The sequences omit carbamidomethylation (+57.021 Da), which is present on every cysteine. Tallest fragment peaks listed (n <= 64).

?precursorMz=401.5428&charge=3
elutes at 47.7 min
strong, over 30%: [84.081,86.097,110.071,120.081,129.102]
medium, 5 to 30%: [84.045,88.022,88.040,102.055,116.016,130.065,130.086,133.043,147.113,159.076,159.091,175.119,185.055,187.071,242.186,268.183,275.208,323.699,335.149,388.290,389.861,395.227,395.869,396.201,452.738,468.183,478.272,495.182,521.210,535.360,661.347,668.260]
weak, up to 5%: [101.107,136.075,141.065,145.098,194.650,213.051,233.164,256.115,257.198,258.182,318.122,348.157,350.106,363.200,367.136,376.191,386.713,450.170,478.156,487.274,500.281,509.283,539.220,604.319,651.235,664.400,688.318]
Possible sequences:
  DNHTAEFLKK (0.99)
Mods: none
Monoisotopic mass: 1201.6091 Da
Precursor error: -2.1 ppm
Explained intensity: 68%
Backbone bonds with an ion: 9 of 9
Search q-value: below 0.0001
From protein: Elongation factor 1-gamma (NEMVEDRAFT_v1g178546, A7RIW1)
Taxon: Nematostella vectensis
Neutral mass: 1201.607 Da
Peak annotations: 84.045 E-H2O immonium, 84.081 K-NH3 immonium, 86.097 L/I immonium, 88.040 a1, 101.107 K immonium, 102.055 E immonium, 110.071 H immonium, 120.081 F immonium, 129.102 y1-H2O, 130.086 y1-NH3, 147.113 y1, 194.650 y3 2+, 213.051 b2-NH3, 257.198 y2-H2O, 258.182 y2-NH3, 268.183 y4 2+, 275.208 y2, 323.699 y5-H2O 2+, 348.157 int. AEF, 350.106 b3-NH3, 363.200 y9 3+, 367.136 b3, 388.290 y3, 395.869 prec-NH3 3+, 396.201 prec-NH3 3+ 13C, 450.170 b4-H2O, 468.183 b4, 478.272 y8-H2O 2+, 487.274 y8 2+, 521.210 b5-H2O, 535.360 y4, 539.220 b5, 651.235 b6-NH3, 664.400 y5, 668.260 b6

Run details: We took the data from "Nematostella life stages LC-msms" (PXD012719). Derived from Nematostella vectensis. Protease: trypsin. Spectra were recorded on Q Exactive using HCD fragmentation.